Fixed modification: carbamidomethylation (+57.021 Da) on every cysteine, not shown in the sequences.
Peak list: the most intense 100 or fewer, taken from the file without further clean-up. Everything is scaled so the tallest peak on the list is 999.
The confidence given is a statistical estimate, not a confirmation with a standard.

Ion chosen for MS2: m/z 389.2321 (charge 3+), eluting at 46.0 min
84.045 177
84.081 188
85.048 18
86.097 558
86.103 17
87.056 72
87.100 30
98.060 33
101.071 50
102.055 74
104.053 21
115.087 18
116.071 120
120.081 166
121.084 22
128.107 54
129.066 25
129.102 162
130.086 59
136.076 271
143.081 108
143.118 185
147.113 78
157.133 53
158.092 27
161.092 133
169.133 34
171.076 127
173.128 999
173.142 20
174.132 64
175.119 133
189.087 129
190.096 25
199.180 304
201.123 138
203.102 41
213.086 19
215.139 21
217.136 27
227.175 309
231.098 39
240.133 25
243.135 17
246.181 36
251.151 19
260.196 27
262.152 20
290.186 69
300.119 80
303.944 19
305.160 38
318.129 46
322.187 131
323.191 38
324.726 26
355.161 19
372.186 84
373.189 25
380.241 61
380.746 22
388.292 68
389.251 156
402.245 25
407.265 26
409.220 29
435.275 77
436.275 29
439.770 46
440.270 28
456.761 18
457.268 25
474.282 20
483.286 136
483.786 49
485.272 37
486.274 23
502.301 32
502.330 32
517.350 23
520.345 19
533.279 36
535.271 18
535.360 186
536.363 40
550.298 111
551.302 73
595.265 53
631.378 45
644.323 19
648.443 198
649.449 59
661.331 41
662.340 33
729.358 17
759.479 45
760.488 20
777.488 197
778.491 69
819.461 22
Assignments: [(147.113, "y1 +K"), (260.196, "y2 +L"), (535.360, "y4 +FK"), (648.443, "y5 +L"), (324.726, "y5(2+)"), (777.488, "y6 +E"), (439.770, "y7(2+) +T"), (483.286, "y8(2+) +S"), (201.123, "b2 +SL"), (129.102, "y1-H2O"), (130.086, "y1-NH3"), (517.350, "y4-H2O"), (759.479, "y6-H2O"), (380.241, "y6-H2O(2+)"), (474.282, "y8-H2O(2+)"), (173.128, "a2"), (300.119, "int STE-H2O"), (318.129, "int STE"), (389.251, "int LFK"), (84.045, "E-H2O immonium"), (84.081, "K-NH3 immonium"), (86.097, "L/I immonium"), (102.055, "E immonium"), (120.081, "F immonium"), (85.048, "E-H2O immonium iso1"), (87.100, "L/I immonium iso1"), (121.084, "F immonium iso1"), (174.132, "a2 iso1"), (380.746, "y6-H2O(2+) iso1"), (440.270, "y7(2+) iso1"), (483.786, "y8(2+) iso1"), (536.363, "y4 iso1"), (649.449, "y5 iso1"), (760.488, "y6-H2O iso1"), (778.491, "y6 iso1")]
Best candidate: SLSTELFKLK - uncertain, 50%; alternatively SLSTELFKIK - uncertain, 50%
These differ only by I and L, which have the same mass.
Observed mass: 1164.674 Da

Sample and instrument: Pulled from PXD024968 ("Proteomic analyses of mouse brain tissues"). The sample under study is from Mus musculus. Protein digestion was performed with trypsin. Peptides were fragmented with HCD and the spectra were recorded on Q Exactive HF.